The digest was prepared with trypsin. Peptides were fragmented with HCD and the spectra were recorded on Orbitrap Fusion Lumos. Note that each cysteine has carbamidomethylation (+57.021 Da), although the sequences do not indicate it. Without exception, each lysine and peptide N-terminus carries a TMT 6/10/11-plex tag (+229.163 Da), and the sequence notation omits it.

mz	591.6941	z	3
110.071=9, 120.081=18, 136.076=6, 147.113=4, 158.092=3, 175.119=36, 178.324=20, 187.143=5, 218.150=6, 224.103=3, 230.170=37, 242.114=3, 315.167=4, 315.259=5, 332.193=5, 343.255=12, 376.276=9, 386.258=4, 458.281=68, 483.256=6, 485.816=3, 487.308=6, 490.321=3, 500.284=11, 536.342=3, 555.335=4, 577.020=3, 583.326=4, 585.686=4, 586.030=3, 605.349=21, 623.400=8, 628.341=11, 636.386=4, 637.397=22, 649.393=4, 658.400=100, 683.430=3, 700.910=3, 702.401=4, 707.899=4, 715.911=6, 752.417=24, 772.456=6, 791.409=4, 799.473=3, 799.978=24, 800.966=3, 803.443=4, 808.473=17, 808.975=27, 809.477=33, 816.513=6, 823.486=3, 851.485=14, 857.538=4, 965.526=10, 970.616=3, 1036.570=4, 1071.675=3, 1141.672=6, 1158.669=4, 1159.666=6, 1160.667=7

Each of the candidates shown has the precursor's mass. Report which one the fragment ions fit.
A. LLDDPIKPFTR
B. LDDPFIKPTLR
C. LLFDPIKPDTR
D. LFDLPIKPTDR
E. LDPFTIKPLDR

E

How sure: 99%
Annotation: 120.081: immonium F, 158.092: y1-NH3, 175.119: y1, 230.170: cleaved tag, 315.259: a1, 343.255: b1, 458.281: b2, 483.256: y4-NH3, 485.816: y6++, 500.284: y4, 536.342: y7++, 555.335: b3, 585.686: precursor-H2O+++, 637.397: b7++, 649.393: y9-H2O++, 658.400: y9++, 683.430: internal KPLD, 702.401: b4, 715.911: y10++, 799.978: b10++, 803.443: b5, 816.513: internal PFTIK, 857.538: y5, 970.616: y6, 1071.675: y7